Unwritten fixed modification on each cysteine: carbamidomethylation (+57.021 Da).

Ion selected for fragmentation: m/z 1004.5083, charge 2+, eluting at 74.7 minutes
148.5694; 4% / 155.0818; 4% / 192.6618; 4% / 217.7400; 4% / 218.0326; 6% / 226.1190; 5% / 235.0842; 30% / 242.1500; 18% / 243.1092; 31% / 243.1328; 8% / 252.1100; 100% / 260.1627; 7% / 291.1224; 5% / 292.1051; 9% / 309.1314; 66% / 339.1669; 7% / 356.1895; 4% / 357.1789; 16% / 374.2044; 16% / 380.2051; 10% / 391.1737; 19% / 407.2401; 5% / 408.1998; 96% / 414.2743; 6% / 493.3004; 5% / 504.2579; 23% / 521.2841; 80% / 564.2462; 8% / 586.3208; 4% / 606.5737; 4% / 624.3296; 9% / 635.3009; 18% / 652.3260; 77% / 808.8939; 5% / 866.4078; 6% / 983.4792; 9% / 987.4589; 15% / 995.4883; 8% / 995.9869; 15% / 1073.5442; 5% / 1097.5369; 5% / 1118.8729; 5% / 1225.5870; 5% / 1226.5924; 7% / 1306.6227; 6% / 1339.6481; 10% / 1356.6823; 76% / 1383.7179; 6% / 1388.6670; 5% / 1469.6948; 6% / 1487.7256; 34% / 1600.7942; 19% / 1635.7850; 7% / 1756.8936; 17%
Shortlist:
1. NHGVIMPDANKENTINQL (secure)
PTMs: none | Mass error: +8.8 ppm | From protein: methylmalonate-semialdehyde dehydrogenase (CoA acylating) (NEMVEDRAFT_v1g177644, A7RGP1) | Position in protein: 284-301 | Taxon: Nematostella vectensis | Neutral mass: 2007.002 Da | Residues whose order the peaks leave open: N1-H2, P7-E12, N13-I15, Q17-L18
Fragment matches: 260.1627 y2 | 374.2044 y3 | 1356.6823 y12 | 1487.7256 y13 | 1600.7942 y14 | 1756.8936 y16 | 252.1100 b2 | 309.1314 b3 | 408.1998 b4 | 521.2841 b5 | 652.3260 b6 | 1306.6227 b12 | 242.1500 y2-H2O | 243.1328 y2-NH3 | 357.1789 y3-NH3 | 1339.6481 y12-NH3 | 235.0842 b2-NH3 | 291.1224 b3-H2O | 292.1051 b3-NH3 | 391.1737 b4-NH3 | 504.2579 b5-NH3 | 635.3009 b6-NH3 | 808.8939 b15-H2O^2 | 866.4078 b16-NH3^2 | 380.2051 a4 | 624.3296 a6 | 995.4883 precursor-H2O^2 | 995.9869 precursor-NH3^2 | 243.1092 internal NQ | 407.2401 internal HGVI

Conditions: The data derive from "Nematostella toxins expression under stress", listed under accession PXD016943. The sample was sourced from Nematostella vectensis. Conditions of this sample: material: whole polyps (3 females pooled); strain: North Carolina population; treatment: control (20 °C, normal conditions). The proteins underwent trypsin digestion. These are HCD spectra acquired on Q Exactive.